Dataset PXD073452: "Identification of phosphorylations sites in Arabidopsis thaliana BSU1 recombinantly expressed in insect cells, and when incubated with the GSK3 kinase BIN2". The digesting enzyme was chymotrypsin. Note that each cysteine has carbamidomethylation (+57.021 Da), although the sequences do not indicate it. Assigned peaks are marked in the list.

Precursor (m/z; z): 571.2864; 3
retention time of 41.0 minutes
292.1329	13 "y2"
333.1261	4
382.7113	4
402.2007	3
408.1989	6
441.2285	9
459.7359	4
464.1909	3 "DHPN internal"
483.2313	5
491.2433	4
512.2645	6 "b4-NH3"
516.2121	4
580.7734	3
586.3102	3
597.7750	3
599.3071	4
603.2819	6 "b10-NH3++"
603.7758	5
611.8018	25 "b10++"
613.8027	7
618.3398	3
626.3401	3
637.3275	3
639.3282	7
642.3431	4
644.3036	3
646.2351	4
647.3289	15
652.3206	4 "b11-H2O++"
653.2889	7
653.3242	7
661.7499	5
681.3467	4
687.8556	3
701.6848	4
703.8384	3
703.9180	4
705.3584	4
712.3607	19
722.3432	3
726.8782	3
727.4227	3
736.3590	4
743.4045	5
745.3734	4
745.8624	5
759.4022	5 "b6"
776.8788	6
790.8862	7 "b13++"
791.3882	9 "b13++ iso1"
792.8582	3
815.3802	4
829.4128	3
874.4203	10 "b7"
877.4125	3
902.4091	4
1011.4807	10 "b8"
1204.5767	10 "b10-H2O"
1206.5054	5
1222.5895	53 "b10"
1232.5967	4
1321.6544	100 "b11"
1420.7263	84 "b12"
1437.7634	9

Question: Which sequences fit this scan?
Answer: QLMRVMDHPNVVCL (confident, 99%)